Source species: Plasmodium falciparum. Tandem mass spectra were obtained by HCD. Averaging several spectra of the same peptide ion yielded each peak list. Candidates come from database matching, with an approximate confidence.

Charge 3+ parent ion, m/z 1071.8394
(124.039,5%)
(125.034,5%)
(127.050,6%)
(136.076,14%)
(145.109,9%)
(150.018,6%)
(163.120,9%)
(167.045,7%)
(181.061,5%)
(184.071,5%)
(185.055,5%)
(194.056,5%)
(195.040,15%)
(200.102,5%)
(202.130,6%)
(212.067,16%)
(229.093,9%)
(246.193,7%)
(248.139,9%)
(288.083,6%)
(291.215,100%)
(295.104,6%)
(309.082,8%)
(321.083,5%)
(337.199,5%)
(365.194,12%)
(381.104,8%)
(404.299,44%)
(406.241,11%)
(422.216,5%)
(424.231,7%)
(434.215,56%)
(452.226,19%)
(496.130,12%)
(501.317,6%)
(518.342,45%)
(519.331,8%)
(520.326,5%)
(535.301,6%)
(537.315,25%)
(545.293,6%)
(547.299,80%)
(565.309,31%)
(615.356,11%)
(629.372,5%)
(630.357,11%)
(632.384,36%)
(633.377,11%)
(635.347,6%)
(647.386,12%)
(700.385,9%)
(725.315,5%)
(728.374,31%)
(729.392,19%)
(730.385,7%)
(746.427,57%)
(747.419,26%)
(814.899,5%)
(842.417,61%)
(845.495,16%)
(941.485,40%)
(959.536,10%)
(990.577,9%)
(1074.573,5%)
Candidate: [iTRAQ4plex]-GYSIYNVENNGDAQADNGNNNVNNNLK[iTRAQ4plex] (confidence 99%)
Modified residues: an iTRAQ 4-plex tag on the N-terminus and an iTRAQ 4-plex tag on K27 | Molecular formula: C127[13C]6H205N41[15N]2O50 | Monoisotopic mass: 3212.4962 Da | Intensity explained: 74% | Protein: AP2/ERF domain-containing protein PFD0985w (PFD0985w, Q8I1N6) | Location: 1902-1928 | Taxon: Plasmodium falciparum | Stretches of unproven order: E8-N20
Fragment assignments: [(291.22, "y1"), (404.30, "y2"), (518.34, "y3"), (632.38, "y4"), (746.43, "y5"), (845.50, "y6"), (959.54, "y7"), (202.13, "b1"), (365.19, "b2"), (452.23, "b3"), (565.31, "b4"), (728.37, "b5"), (842.42, "b6"), (941.49, "b7"), (501.32, "y3-NH3"), (615.36, "y4-NH3"), (434.22, "b3-H2O"), (547.30, "b4-H2O"), (337.20, "a2"), (424.23, "a3"), (537.32, "a4"), (700.39, "a5"), (200.10, "internal AQ"), (229.09, "internal NN"), (136.08, "Y immonium"), (145.11, "cleaved tag"), (633.38, "y4 M+1"), (747.42, "y5 M+1")]